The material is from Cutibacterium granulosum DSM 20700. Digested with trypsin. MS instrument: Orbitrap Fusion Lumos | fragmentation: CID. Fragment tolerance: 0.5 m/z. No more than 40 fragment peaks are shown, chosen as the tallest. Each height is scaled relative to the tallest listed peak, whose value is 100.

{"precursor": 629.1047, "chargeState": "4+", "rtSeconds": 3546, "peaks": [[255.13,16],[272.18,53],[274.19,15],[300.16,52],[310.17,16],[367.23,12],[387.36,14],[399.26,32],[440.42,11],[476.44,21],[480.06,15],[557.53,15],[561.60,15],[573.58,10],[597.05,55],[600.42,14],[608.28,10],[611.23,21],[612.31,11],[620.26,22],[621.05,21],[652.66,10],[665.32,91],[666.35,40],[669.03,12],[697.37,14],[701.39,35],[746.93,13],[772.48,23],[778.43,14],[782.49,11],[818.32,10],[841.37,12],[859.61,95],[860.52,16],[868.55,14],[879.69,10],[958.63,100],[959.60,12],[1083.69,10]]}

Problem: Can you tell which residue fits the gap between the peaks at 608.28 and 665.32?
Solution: Observed difference: 57.04. Matching residue: glycine (G). Residue mass: 57.02.

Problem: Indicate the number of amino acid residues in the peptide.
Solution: 26 amino acid residues.

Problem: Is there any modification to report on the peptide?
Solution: Yes (oxidation on M2).

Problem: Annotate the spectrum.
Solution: 310.17 (y2), 367.23 (y3), 480.06 (y4), 608.28 (y5), 665.32 (y6), 778.43 (y7), 879.69 (y8), 476.44 (b9++), 561.60 (b11++), 597.05 (b12++), 669.03 (b14++), 818.32 (b18++), 868.55 (b19++), 859.61 (b19-H2O++), 440.42 (y8++ or b14-H2O+++), 697.37 (b15++ or y15++), 746.93 (b16++ or y24+++), 666.35 (y6 13C)

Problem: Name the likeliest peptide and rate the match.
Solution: KM[Oxidation]HVIVVGAGLAGSGVAATLGQLGYK (confidence 99%)

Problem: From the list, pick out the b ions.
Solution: b9, b11, b12, b14, b18 and b19.

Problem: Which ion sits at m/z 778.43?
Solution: The ion y7 accounts for m/z 778.43: the last 7 residues (LGQLGYK), charge 1+.

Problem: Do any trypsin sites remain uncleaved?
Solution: 1; cleavage was missed after K1.